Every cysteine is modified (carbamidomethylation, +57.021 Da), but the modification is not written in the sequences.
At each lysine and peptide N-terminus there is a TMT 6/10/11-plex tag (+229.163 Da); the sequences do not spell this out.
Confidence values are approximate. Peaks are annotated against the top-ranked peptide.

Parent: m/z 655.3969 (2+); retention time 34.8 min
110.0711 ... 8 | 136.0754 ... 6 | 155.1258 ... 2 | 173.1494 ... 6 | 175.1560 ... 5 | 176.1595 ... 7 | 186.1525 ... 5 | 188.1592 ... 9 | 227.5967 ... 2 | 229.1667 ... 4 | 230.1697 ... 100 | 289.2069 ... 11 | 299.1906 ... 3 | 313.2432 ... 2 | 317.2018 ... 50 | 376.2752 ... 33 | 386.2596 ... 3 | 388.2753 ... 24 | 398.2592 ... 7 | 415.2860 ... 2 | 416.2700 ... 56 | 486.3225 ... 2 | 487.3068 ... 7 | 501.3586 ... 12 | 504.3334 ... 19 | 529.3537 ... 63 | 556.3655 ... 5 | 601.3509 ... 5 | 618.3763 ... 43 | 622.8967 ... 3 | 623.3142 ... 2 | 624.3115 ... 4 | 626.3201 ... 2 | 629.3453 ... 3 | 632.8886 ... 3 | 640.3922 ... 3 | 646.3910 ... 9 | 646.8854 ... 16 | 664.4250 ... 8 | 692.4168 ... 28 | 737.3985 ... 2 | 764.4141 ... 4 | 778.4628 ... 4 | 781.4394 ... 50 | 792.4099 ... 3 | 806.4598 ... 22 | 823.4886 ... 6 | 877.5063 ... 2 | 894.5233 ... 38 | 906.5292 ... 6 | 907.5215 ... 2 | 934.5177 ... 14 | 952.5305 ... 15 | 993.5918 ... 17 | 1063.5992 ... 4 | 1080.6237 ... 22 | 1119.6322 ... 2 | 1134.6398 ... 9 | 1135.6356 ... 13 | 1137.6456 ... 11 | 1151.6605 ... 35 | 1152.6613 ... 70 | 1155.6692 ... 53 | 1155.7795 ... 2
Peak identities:
y1	376.2752
y2	504.3334
y3	618.3763
y4	781.4394
y5	894.5233
y6	993.5918
b1	317.2018
b2	416.2700
b3	529.3537
b4	692.4168
b5	806.4598
b6	934.5177
y2-H2O	486.3225
y2-NH3	487.3068
y3-NH3	601.3509
y4-NH3	764.4141
b2-H2O	398.2592
a1	289.2069
a2	388.2753
a3	501.3586
a4	664.4250
a5	778.4628
a6	906.5292
p-H2O 2+	646.3910
p-NH3 2+	646.8854
Imm-Y	136.0754
cleaved tag	230.1697
Plausible peptides:
1. SVLYNQK 99%
Modified residues: only the fixed ones
Molecular formula: C54[13C]8H102N12[15N]2O16
Precursor error: -1.1 ppm
Intensity explained: 66%
Backbone bonds with an ion: 6 of 6
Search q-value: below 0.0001
Protein: UDP-glucuronosyltransferase 2A3 (Ugt2a3, Q8BWQ1)
Protein positions: 129-135
Precursor neutral mass: 1308.779 Da

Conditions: Organism: Mus musculus. Proteolytic enzyme: trypsin. Data were collected with HCD fragmentation on Orbitrap Exploris 240.